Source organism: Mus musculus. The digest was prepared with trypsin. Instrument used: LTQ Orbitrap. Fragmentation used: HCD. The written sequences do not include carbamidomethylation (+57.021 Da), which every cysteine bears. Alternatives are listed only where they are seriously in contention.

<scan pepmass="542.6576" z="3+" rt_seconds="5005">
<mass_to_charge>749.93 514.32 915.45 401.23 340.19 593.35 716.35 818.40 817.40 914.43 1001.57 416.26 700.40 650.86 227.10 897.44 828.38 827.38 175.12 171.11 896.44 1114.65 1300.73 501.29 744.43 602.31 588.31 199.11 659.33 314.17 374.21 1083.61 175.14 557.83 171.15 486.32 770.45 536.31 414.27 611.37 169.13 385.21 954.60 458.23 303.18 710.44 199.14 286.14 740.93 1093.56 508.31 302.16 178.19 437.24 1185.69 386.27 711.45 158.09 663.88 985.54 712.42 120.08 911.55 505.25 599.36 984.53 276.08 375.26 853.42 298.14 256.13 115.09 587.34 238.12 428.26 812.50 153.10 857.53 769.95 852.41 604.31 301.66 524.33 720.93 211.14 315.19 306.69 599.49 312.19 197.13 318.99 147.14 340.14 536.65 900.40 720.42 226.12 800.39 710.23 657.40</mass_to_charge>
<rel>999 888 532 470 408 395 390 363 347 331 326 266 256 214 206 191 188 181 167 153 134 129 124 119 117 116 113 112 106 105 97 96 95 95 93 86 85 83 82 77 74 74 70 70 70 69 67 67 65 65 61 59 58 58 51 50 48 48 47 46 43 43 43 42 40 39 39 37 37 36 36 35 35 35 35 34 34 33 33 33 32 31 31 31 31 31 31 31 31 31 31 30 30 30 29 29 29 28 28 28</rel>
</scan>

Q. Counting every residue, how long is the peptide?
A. A total of 16 residues.

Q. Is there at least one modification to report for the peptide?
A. Yes: dimethylation on the N-terminus and dimethylation on K10.

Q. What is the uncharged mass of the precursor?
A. 1624.951 Da. Working: subtract the proton mass 1.00728 from the m/z, then multiply by 3.

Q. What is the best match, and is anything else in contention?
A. (+28.03)-VVVDALSGLK(+28.03)GDLAGR - 0.90

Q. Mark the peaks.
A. y1-NH3 = 158.09, y1 = 175.12, y6-NH3++ = 286.14, y3 = 303.18, int. VVD = 314.17, int. VVDA = 385.21, int. SGLK(+28.03) = 414.27, y4 = 416.26, y10++ = 501.29, parent-H2O+++ = 536.65, y11++ = 557.83, y6 = 588.31, y12++ = 593.35, y13++ = 650.86, y14++ = 700.40, b7 = 712.42, y15-H2O++ = 740.93, y7 = 744.43, y15++ = 749.93, y8 = 857.53, y10 = 1001.57, y11 = 1114.65, y12 = 1185.69, y13 = 1300.73

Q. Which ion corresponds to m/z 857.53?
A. m/z 857.53 corresponds to y8, i.e. the last 8 residues (LKGDLAGR), charge 1+.

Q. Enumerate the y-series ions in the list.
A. y1, y3, y4, y6, y7, y8, y10, y11, y12, y13, y14 and y15.

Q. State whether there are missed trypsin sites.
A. No, none.

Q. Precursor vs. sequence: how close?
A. Referenced to the computed m/z of 542.6577, the error is -0.1 ppm.